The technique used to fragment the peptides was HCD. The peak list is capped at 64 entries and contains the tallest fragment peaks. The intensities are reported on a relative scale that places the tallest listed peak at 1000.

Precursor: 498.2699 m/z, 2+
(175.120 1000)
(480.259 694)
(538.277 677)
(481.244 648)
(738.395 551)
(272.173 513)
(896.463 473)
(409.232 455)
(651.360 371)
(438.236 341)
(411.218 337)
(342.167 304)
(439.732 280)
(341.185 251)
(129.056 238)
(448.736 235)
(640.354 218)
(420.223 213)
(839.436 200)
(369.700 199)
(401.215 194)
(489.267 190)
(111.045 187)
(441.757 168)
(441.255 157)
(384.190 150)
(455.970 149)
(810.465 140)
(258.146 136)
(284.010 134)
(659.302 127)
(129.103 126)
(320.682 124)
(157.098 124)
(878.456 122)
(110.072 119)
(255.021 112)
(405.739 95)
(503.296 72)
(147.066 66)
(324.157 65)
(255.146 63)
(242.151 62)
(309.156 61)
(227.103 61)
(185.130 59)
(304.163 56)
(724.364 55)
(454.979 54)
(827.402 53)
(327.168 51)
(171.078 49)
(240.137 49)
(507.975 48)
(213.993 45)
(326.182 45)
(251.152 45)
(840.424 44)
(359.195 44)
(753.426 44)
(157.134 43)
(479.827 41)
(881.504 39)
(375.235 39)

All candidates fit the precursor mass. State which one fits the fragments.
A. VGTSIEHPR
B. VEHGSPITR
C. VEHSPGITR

It is A, VGTSIEHPR. Totals of matched b and y ions: 16 for A, 4 for B and 4 for C.

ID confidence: 0.99
Fragment ions:
imm H 110.072
a2 129.103
b2 157.098
y1 175.120
b3-H2O 240.137
y2-NH3 255.146
b3 258.146
y2 272.173
y5++ 326.182
b4-H2O 327.168
internal GTSI 359.195
y6++ 369.700
y3 409.232
b8++ 411.218
y7++ 420.223
y8-H2O++ 439.732
y8++ 448.736
p-H2O++ 489.267
y4 538.277
y5 651.360
b7 724.364
y6 738.395
y7 839.436
y8-H2O 878.456
y8 896.463